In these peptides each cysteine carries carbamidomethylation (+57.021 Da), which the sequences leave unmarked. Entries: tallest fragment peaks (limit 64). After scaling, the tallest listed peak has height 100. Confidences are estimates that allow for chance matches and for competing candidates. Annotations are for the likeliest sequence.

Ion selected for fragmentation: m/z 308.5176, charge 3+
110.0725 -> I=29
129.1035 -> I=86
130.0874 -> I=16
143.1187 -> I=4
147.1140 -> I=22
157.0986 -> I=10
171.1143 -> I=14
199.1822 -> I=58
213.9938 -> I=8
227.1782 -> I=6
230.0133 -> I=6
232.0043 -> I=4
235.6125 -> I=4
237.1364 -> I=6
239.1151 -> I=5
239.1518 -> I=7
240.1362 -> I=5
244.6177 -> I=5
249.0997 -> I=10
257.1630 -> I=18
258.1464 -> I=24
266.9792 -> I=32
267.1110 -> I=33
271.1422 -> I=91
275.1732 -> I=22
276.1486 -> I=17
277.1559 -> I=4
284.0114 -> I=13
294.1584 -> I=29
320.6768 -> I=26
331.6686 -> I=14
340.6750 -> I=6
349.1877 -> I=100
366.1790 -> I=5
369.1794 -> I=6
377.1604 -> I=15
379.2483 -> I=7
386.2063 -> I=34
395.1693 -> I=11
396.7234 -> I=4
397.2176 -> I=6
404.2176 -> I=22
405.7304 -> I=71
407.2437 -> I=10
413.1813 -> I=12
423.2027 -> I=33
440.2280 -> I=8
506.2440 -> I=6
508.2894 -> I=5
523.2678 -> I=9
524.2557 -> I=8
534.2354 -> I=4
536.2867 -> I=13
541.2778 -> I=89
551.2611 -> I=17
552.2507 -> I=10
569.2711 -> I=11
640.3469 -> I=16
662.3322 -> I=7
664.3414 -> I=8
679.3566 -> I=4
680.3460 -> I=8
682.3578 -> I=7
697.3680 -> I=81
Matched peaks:
- y1, 147.1140
- y2, 275.1732
- y3, 404.2176
- y4, 541.2778
- y4(2+), 271.1422
- y5, 640.3469
- y5(2+), 320.6768
- y6, 697.3680
- y6(2+), 349.1877
- y7(2+), 405.7304
- b2, 227.1782
- y1-H2O, 129.1035
- y1-NH3, 130.0874
- y2-H2O, 257.1630
- y2-NH3, 258.1464
- y3-H2O, 386.2063
- y4-H2O, 523.2678
- y4-NH3, 524.2557
- y6-H2O, 679.3566
- y6-NH3, 680.3460
- y6-NH3(2+), 340.6750
- y7-H2O(2+), 396.7234
- y7-NH3(2+), 397.2176
- a2, 199.1822
- internal-LG-CO, 143.1187
- internal-GV, 157.0986
- internal-LG, 171.1143
- internal-VH, 237.1364
- internal-HE-CO, 239.1151
- internal-HE-H2O, 249.0997
- internal-HE, 267.1110
- internal-GVH, 294.1584
- internal-VHE, 366.1790
- internal-HEQ-H2O, 377.1604
- internal-HEQ, 395.1693
- internal-LGVH, 407.2437
- internal-GVHE, 423.2027
- imm H, 110.0725
Peptide call: LLGVHEQK (0.99)
Molecular formula: C41H70N12O12
Observed mass: 922.531 Da

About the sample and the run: Sample origin: Homo sapiens. Acquired with HCD fragmentation.